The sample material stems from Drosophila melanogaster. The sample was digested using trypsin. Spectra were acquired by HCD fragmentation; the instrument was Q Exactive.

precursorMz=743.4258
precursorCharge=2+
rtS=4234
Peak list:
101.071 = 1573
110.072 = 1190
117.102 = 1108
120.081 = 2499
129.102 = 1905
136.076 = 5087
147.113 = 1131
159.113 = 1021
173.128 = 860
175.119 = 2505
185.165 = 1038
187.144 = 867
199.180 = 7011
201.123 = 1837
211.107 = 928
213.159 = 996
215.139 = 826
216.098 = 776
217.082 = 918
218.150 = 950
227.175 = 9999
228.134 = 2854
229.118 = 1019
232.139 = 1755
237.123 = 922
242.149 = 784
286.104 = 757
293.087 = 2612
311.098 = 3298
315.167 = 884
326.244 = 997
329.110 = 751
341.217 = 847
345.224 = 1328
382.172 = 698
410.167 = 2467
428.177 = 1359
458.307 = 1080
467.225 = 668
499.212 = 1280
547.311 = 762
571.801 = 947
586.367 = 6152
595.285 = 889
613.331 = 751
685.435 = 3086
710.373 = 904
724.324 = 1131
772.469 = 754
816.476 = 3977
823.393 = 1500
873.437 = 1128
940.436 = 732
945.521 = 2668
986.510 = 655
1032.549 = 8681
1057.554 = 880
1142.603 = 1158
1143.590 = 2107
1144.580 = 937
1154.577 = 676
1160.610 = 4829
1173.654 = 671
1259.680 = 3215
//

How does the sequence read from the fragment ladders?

The neutral mass is 1484.837 Da for the 2+ precursor at m/z 743.4258.

Series: y; read from: C-terminus; start: water plus a proton (19.018):
y1 175.119: +156.101 = R
y2 232.139: +57.020 = G
y3 345.224: +113.085 = L/I
y4 458.307: +113.083 = L/I
y? 586.367: +128.060 = maybe Q, or A + G; order not shown
y? 685.435: +99.068 = V
y? 816.476: +131.041 = M
y? 945.521: +129.045 = E
y? 1032.549: +87.028 = S
y? 1160.610: +128.061 = Q
y? 1259.680: +99.070 = V
Step from the final y ion to the whole peptide (MH+): 226.16 = perhaps L/I + L/I

b ladder, read from the N-terminal end, beginning with a proton (1.007):
b2 227.175: +226.168 = perhaps L/I + L/I
b3 326.244: +99.069 = V

That gives {226.168}VQSEMV{128.060}LLGR; these steps do not settle the rest. Mass does not tell L from I, so L stands for either.

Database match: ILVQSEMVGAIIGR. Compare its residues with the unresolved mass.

226.168 Da is IL, whose residues add up to 226.168.
128.060 Da is GA, whose residues add up to 128.059.
Its calculated mass is 1484.838 Da, and the precursor gives 1484.837.

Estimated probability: 99%
Ions assigned:
m/z 101.071: imm(Q)
m/z 175.119: y1+
m/z 185.165: internal LV-CO
m/z 199.180: a2+
m/z 213.159: internal LV
m/z 216.098: internal QS
m/z 217.082: internal SE
m/z 227.175: b2+
m/z 228.134: internal VQ
m/z 232.139: y2+
m/z 242.149: internal GAI
m/z 315.167: internal VQS
m/z 326.244: b3+
m/z 341.217: internal LVQ
m/z 345.224: y3+
m/z 458.307: y4+
m/z 571.801: y11-H2O++
m/z 586.367: y6+
m/z 685.435: y7+
m/z 816.476: y8+
m/z 945.521: y9+
m/z 1032.549: y10+
m/z 1142.603: y11-H2O+
m/z 1143.590: y11-NH3+
m/z 1160.610: y11+
m/z 1259.680: y12+